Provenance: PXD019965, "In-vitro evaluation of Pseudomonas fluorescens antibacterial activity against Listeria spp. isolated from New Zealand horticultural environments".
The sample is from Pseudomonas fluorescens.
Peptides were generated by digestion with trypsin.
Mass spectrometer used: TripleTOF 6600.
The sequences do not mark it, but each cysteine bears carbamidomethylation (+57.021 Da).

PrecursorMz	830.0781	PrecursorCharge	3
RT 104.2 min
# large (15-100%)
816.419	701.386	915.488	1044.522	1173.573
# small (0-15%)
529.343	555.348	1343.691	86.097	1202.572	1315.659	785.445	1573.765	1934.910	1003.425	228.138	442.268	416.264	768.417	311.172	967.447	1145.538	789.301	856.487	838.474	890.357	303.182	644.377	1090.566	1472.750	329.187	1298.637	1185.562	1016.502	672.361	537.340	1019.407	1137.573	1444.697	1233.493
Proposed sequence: LNTIITEACEGLEEVDGDLIQR [confident]
PTMs: only the fixed ones; Elemental formula: C104H174N28O40S; Calculated monoisotopic mass: 2487.2163 Da; Intensity explained: 92%; Bond coverage: 18 of 21; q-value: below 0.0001; Neutral mass: 2487.212 Da
Identified fragments: y2+ = 303.182 | y3+ = 416.264 | y4+ = 529.343 | y5+ = 644.377 | y6+ = 701.386 | y7+ = 816.419 | y8+ = 915.488 | y9+ = 1044.522 | y10+ = 1173.573 | y12+ = 1343.691 | y13+ = 1472.750 | y17++ = 967.447 | b2+ = 228.138 | b3+ = 329.187 | b4+ = 442.268 | b5+ = 555.348 | b7+ = 785.445 | b8+ = 856.487 | b9+ = 1016.502 | b10+ = 1145.538 | b11+ = 1202.572 | b12+ = 1315.659 | b13+ = 1444.697 | b14+ = 1573.765 | b3-H2O+ = 311.172 | b5-H2O+ = 537.340 | b7-NH3+ = 768.417 | b8-H2O+ = 838.474 | b11-NH3+ = 1185.562 | b12-NH3+ = 1298.637 | imm L/I = 86.097